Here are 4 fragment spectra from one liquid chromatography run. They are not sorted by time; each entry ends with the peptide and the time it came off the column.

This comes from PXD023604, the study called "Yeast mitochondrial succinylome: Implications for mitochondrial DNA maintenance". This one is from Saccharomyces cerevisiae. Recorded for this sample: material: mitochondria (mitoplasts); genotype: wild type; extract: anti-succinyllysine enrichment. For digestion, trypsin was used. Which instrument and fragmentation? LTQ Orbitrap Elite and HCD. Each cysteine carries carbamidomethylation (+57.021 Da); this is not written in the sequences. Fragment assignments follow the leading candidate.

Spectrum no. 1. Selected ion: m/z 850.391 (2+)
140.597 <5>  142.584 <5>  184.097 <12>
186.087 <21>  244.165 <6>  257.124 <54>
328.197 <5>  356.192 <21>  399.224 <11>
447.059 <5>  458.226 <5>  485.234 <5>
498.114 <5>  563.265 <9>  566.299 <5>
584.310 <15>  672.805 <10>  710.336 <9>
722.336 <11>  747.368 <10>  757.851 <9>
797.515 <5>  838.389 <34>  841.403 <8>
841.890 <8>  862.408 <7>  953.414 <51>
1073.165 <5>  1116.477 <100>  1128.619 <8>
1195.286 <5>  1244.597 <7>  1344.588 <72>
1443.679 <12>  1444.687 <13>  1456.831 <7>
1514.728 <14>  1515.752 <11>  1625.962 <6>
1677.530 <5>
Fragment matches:
m/z 563.27: y4+
m/z 710.34: y5+ +F
m/z 838.39: y7+ +GA
m/z 953.41: y8+ +D
m/z 1116.48: y9+ +Y
m/z 1344.59: y10+ +K(succ)
m/z 672.81: y10++
m/z 1443.68: y11+ +V
m/z 722.34: y11++
m/z 757.85: y12++ +A
m/z 186.09: b2+ +GQ
m/z 257.12: b3+ +A
m/z 356.19: b4+ +V
m/z 584.31: b5+ +K(succ)
m/z 747.37: b6+ +Y
m/z 862.41: b7+ +D
m/z 566.30: b5-H2O+
m/z 328.20: a4+
m/z 841.89: precursor-NH3++
m/z 399.22: int AVK(succ)
m/z 1444.69: y11+ M+1
First choice: GQAVK(succ)YDGAFDCLR - 90%
tR = 109.8 min

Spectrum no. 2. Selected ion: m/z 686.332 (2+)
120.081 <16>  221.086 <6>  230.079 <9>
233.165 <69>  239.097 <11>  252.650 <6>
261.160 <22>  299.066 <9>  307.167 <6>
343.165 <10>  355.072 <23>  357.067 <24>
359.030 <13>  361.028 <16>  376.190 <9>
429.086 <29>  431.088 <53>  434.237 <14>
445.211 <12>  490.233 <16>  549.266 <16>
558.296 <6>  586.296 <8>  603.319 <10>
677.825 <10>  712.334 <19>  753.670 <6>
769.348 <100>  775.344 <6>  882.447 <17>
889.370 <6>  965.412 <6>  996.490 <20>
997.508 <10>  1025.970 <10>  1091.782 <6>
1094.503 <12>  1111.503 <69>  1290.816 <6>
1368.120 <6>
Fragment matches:
m/z 434.24: y4+
m/z 549.27: y5+ +D
m/z 712.33: y6+ +Y
m/z 769.35: y7+ +G
m/z 882.45: y8+ +L
m/z 996.49: y9+ +N
m/z 1111.50: y10+ +D
m/z 261.16: b2+ +FI
m/z 376.19: b3+ +D
m/z 490.23: b4+ +N
m/z 603.32: b5+ +L
m/z 1094.50: y10-NH3+
m/z 586.30: b5-NH3+
m/z 233.17: a2+
m/z 677.83: precursor-NH3++
m/z 230.08: int DN
m/z 343.17: int IDN
m/z 120.08: F immonium
First choice: FIDNLGYDTASR - 99%
tR = 100.1 min

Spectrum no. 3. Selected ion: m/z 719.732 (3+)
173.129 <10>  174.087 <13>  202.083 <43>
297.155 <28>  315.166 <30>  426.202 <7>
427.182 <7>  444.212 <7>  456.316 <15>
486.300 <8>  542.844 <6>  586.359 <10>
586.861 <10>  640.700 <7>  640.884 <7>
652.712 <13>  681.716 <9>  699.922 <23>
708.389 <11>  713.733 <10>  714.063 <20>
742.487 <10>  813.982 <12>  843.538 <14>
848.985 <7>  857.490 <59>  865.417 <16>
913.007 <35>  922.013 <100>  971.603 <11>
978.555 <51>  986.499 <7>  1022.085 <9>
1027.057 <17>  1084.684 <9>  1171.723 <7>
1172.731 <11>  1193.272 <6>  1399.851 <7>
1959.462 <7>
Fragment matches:
m/z 456.32: y4+
m/z 742.49: y7+ +GTK
m/z 843.54: y8+ +T
m/z 971.60: y9+ +Q
m/z 486.30: y9++
m/z 1084.68: y10+ +L
m/z 542.84: y10++
m/z 1171.72: y11+ +S
m/z 586.36: y11++
m/z 699.92: y13++ +NL
m/z 813.98: y14++ +K(succ)
m/z 857.49: y15++ +S
m/z 922.01: y16++ +E
m/z 978.56: y17++ +I
m/z 652.71: y17+++
m/z 1022.09: y18++ +S
m/z 681.72: y18+++
m/z 202.08: b2+ +NS
m/z 315.17: b3+ +I
m/z 444.21: b4+ +E
m/z 986.50: b8+
m/z 848.99: y15-NH3++
m/z 913.01: y16-H2O++
m/z 297.16: b3-H2O+
m/z 426.20: b4-H2O+
m/z 427.18: b4-NH3+
m/z 174.09: a2+
m/z 713.73: precursor-H2O+++
m/z 714.06: precursor-NH3+++
m/z 586.86: y11++ M+1
m/z 1172.73: y11+ M+1
First choice: NSIESK(succ)NLSLQTGTKPVLK - 90%
tR = 98.8 min

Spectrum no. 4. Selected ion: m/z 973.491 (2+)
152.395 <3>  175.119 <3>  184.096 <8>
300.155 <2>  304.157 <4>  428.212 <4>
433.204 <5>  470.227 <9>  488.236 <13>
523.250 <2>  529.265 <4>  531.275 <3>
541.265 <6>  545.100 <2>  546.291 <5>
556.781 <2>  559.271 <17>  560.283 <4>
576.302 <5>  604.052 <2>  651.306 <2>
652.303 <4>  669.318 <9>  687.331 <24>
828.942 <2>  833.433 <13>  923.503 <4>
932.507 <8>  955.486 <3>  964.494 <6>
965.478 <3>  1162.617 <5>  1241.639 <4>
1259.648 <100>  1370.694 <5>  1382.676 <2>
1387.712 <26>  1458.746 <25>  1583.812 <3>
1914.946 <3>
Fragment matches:
m/z 175.12: y1+ +R
m/z 304.16: y2+ +E
m/z 433.20: y3+ +E
m/z 546.29: y4+ +L
m/z 833.43: y7+ +SSI
m/z 932.51: y8+ +V
m/z 531.28: y9++ +E
m/z 1259.65: y11+ +PT
m/z 1387.71: y12+ +Q
m/z 1458.75: y13+ +A
m/z 488.24: b4+
m/z 559.27: b5+ +A
m/z 687.33: b6+ +Q
m/z 529.27: y4-NH3+
m/z 1241.64: y11-H2O+
m/z 1370.69: y12-NH3+
m/z 470.23: b4-H2O+
m/z 541.27: b5-H2O+
m/z 669.32: b6-H2O+
m/z 1382.68: b13-H2O+
m/z 964.49: precursor-H2O++
m/z 300.16: int K(succ)A
m/z 428.21: int K(succ)AQ
First choice: ASTK(succ)AQPTEVSSILEER - 90%
tR = 109.7 min